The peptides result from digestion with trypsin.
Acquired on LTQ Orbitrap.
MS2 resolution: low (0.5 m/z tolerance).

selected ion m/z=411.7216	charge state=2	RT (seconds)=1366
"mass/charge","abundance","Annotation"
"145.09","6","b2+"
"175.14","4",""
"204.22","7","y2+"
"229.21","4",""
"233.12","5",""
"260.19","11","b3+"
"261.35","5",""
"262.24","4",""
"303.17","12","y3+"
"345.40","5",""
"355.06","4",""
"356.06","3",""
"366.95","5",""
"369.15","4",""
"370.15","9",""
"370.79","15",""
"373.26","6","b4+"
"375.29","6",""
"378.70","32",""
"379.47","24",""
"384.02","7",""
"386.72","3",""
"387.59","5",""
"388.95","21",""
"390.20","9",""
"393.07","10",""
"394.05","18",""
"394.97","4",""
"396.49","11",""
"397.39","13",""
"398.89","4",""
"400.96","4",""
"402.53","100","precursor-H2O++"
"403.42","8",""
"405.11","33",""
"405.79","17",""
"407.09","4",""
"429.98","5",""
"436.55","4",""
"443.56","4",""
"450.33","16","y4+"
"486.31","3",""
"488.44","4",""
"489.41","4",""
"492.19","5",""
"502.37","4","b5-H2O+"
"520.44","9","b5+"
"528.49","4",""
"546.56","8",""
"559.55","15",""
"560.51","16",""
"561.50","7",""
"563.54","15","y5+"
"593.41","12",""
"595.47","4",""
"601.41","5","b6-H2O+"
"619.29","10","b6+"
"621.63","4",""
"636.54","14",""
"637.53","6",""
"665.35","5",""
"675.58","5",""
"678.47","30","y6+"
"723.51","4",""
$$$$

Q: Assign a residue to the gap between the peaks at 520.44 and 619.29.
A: The spacing of 98.85 matches valine (V), whose residue mass is 99.07.

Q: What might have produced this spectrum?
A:
  SGDLFVGK, probability 0.99

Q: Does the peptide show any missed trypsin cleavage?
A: No site was missed.

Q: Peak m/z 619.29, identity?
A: The annotation at m/z 619.29 is b6+, which stands for the first 6 residues (SGDLFV), charge 1+.

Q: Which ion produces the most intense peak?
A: That's precursor-H2O++ at m/z 402.53, in other words the whole peptide after loss of water.

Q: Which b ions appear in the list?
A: b2, b3, b4, b5 and b6.